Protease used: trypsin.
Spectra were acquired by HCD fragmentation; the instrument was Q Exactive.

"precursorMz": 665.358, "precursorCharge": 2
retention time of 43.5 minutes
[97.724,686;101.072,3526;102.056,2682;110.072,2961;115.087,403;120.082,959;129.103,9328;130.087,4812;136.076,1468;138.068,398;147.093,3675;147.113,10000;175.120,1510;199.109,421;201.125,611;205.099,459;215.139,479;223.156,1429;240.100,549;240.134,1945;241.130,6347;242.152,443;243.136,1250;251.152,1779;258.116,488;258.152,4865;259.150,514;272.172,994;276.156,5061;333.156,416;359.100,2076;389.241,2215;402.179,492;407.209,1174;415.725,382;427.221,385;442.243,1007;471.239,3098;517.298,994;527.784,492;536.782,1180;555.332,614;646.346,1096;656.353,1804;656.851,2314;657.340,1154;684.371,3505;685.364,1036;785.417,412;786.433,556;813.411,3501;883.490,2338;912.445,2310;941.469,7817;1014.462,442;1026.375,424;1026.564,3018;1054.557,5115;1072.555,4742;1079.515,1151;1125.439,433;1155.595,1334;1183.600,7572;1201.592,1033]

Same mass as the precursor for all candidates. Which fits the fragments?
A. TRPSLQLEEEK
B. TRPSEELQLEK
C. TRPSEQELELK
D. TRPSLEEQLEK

Select D (TRPSLEEQLEK). Matched b and y ions per candidate: 10 for A, 15 for B, 9 for C and 17 for D.

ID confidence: firm
Fragment ions:
ion	m/z
immonium Q	101.072
immonium E	102.056
y1-H2O	129.103
y1-NH3	130.087
y1	147.113
internal SL	201.125
internal LE-CO	215.139
b2-NH3	241.130
internal QL	242.152
internal LE	243.136
y2	276.156
y3	389.241
b7 2+	407.209
internal PSLE	427.221
b4	442.243
b8 2+	471.239
y4	517.298
b9 2+	527.784
y9 2+	536.782
b5	555.332
y5	646.346
prec-H2O 2+	656.353
prec-NH3 2+	656.851
b6	684.371
a7	785.417
b7	813.411
b8	941.469
a9	1026.564
b9	1054.557
y9	1072.555
b10	1183.600